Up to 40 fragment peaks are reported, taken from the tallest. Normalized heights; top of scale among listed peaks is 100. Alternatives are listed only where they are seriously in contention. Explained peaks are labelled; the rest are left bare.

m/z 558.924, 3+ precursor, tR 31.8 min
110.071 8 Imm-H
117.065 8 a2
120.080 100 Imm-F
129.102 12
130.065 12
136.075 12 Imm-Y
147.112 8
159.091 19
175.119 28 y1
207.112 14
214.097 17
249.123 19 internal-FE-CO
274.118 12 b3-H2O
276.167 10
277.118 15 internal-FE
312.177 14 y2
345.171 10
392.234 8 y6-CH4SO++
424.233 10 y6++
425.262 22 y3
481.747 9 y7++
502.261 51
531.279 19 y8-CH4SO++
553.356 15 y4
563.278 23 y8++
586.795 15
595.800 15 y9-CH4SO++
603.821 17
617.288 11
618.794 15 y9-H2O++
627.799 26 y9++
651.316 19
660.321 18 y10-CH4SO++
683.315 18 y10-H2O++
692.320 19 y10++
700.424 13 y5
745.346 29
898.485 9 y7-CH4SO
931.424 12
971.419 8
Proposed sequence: GSFEEYDM[Oxidation]FKLHR
Est. probability: 0.99
Matched intensity: 63%
Bonds covered: 10 of 12
Stretches of unproven order: G1-F3
Likely co-fragmented peptide: WWQDPETR [z=2] - 276.17 [y2] | 502.26 [y4] | 617.29 [y5] | 745.35 [y6] | 931.42 [y7]

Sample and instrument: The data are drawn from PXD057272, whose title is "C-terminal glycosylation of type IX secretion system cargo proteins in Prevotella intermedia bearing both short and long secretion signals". Taxonomy: Prevotella intermedia ATCC 25611 = DSM 20706. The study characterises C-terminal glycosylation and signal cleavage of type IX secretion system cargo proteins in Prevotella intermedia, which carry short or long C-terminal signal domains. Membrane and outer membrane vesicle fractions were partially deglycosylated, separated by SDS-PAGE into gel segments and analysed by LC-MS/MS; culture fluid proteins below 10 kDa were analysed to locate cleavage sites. Experimental condition: strain: ATCC 25611; medium: brain-heart infusion and tryptic soy broth with hemin, vitamin K and cysteine; time: 24 h growth. Digestion was done with trypsin. Instrument used: Orbitrap Fusion Lumos.